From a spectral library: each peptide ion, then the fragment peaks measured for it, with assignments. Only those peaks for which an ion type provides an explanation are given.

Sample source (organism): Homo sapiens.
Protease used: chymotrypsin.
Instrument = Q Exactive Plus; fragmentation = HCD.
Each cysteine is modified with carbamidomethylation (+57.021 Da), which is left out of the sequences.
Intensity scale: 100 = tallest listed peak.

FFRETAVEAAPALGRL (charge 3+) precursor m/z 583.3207
102.055|12 = imm(E)
120.081|41 = imm(F)
132.102|5 = y(1)
141.102|8 = int AP-CO
143.118|7 = int AV-CO
169.097|11 = int AP
171.112|5 = int AV
201.123|10 = int VE-CO
229.118|6 = int VE
300.155|5 = int AVE
313.702|47 = y(6)^2+
345.224|9 = y(3)
371.191|5 = int AVEA
458.305|14 = y(4)
490.744|5 = b(8)^2+
526.261|5 = b(9)^2+
529.345|19 = y(5)
626.398|100 = y(6)
697.431|8 = y(7)
752.368|16 = b(6)
768.476|5 = y(8)
851.436|15 = b(7)
980.483|18 = b(8)
1051.518|12 = b(9)
1122.554|12 = b(10)
Estimated confidence: 0.99

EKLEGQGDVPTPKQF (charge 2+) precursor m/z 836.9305
101.071|23 = imm(Q)
120.081|20 = imm(F)
166.086|12 = y(1)
226.155|77 = int PK
240.134|61 = b(2)-H2O
258.144|17 = b(2)
276.134|41 = y(2)-H2O
277.117|31 = y(2)-NH3
294.145|37 = y(2)
353.219|17 = b(3)-H2O
354.214|25 = int PKQ
371.229|32 = b(3)
422.236|11 = y(3)
482.263|14 = b(4)-H2O
500.269|18 = b(4)
519.291|100 = y(4)
552.312|12 = int PTPKQ
699.389|13 = y(6)-H2O
717.393|64 = y(6)
745.383|18 = b(14)-H2O^2+
754.396|17 = b(14)^2+
816.459|21 = y(7)
827.924|27 = parent-H2O^2+
828.422|39 = parent-NH3^2+
857.397|24 = b(8)
928.465|11 = a(9)
938.457|23 = b(9)-H2O
956.467|35 = b(9)
988.507|15 = y(9)
1136.558|19 = b(11)-H2O
1154.570|41 = b(11)
1173.585|24 = y(11)
1302.630|21 = y(12)
1379.722|13 = b(13)
1415.710|15 = y(13)
Estimated confidence: 0.99

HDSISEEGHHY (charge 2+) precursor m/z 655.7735
110.072|100 = imm(H)
225.098|2 = a(2)
235.083|3 = b(2)-H2O
253.093|50 = b(2)
275.124|2 = int HH
301.129|6 = y(2)-H2O
319.140|32 = y(2)
322.115|4 = b(3)-H2O
332.145|1 = int GHH
340.125|9 = b(3)
425.215|3 = a(4)
435.199|4 = b(4)-H2O
453.212|4 = b(4)
456.199|4 = y(3)
496.706|6 = b(9)^2+
513.220|4 = y(4)
522.235|2 = b(5)-H2O
556.231|3 = b(10)-H2O^2+
565.236|15 = b(10)^2+
624.253|2 = y(5)-H2O
642.265|4 = y(5)
646.768|16 = parent-H2O^2+
651.278|2 = b(6)-H2O
669.283|3 = b(6)
771.303|2 = y(6)
798.325|4 = b(7)
827.351|3 = a(8)
837.341|2 = b(8)-H2O
840.328|2 = y(7)-H2O
855.348|9 = b(8)
858.336|13 = y(7)
964.412|14 = a(9)
971.421|5 = y(8)
974.396|6 = b(9)-H2O
992.407|23 = b(9)
1040.441|5 = y(9)-H2O
1058.453|21 = y(9)
1155.470|4 = y(10)-H2O
1173.482|17 = y(10)
Estimated confidence: 0.99

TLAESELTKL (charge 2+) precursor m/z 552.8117
102.055|7 = imm(E)
132.102|10 = y(1)
187.144|100 = a(2)
215.139|29 = b(2)
260.196|8 = y(2)
286.177|6 = b(3)
361.244|6 = y(3)
474.326|3 = y(4)
613.281|3 = b(6)-H2O
631.289|5 = b(6)
690.404|8 = y(6)
819.441|8 = y(7)
890.480|44 = y(8)
Estimated confidence: 0.99